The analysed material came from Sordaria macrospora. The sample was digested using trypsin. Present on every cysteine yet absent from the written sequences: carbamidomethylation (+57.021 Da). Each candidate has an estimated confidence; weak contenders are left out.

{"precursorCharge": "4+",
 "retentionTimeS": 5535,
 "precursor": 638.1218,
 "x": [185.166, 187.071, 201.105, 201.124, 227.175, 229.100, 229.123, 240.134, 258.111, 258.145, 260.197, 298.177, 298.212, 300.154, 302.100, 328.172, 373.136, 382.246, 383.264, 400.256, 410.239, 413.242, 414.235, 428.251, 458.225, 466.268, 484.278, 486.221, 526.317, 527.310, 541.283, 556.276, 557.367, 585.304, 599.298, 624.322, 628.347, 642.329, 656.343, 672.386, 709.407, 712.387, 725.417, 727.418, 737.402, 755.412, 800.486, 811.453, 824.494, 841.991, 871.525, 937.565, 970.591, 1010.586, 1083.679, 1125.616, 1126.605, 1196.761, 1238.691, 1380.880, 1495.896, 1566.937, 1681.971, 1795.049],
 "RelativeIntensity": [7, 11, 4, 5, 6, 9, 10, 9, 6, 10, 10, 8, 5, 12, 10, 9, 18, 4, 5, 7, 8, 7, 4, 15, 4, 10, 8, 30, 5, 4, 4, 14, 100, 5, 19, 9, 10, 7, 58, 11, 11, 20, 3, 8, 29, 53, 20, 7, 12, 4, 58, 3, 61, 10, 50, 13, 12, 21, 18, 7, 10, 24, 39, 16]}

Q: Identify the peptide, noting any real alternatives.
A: EKGIPMVLDADALLLVAKDPSLIK, firm, 99%

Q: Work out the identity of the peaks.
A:
ion	m/z
y5	557.367
y9	970.591
b6	656.343
y8	871.525
b7	755.412
y10	1083.679
y16	1681.971
b7-18	737.402
y15	1566.937
y11	1196.761
y7	800.486
internal DADA	373.136
y17	1795.049
b4	428.251
internal PMVLD	556.276
internal LDA	300.154
y6	672.386
internal DA	187.071
internal DAD	302.100
b2	258.145
y2	260.197
a6	628.347
y14	1495.896
internal PMV	328.172
internal PM	229.100
b2-18	240.134
b4-18	410.239
internal PSL	298.177
a7	727.418
a4	400.256
internal DALL	413.242
y13	1380.880
internal ADA	258.111
internal LL	227.175
internal ALL	298.212
internal SL	201.124
b11^2	585.304
internal VAKD	414.235
internal PM-28	201.105

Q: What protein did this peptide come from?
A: ATP-dependent (S)-NAD(P)H-hydrate dehydratase (SMACR_05960, A0A8S8ZX70), residues 189 to 212.

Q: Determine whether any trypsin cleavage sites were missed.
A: 2, namely after K2 and K18.

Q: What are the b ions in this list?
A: b2, b4, b6, b7 and b11.